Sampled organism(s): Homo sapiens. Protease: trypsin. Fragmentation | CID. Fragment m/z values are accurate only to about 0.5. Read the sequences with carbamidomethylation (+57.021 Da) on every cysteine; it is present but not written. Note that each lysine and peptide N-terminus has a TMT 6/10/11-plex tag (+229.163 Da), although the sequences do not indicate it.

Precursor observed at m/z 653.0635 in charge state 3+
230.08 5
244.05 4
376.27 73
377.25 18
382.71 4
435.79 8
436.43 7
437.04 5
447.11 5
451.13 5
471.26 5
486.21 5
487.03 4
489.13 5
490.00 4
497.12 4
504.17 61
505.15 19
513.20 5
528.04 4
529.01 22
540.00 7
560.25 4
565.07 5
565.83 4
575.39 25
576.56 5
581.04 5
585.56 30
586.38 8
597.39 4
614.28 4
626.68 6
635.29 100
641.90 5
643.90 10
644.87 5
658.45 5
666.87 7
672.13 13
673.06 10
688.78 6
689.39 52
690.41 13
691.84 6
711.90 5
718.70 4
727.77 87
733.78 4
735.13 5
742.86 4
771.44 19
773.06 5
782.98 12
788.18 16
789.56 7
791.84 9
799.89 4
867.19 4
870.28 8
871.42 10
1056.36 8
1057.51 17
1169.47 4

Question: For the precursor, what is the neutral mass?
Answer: 1956.169 Da. Working: subtract the proton mass 1.00728 from the m/z, then multiply by 3.

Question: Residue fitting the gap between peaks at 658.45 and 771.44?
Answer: The two peaks differ by 112.99; this matches leucine or isoleucine (L/I), residue mass 113.08.

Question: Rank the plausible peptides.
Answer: SLEVLVADLVNAQK (very strong, 99%)

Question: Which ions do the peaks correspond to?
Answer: 376.27 y1, 377.25 y1 iso1, 471.26 b7(2+), 486.21 y2-H2O, 504.17 y2, 505.15 y2 iso1, 529.01 b8(2+), 575.39 y3, 576.56 y3 iso1, 585.56 b9(2+), 635.29 b10(2+), 658.45 b4, 689.39 y4, 690.41 y4 iso1, 727.77 b12(2+), 771.44 b5, 788.18 y5, 791.84 b13(2+), 1056.36 b8

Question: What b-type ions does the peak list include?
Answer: b4, b5, b7, b8, b9, b10, b12 and b13.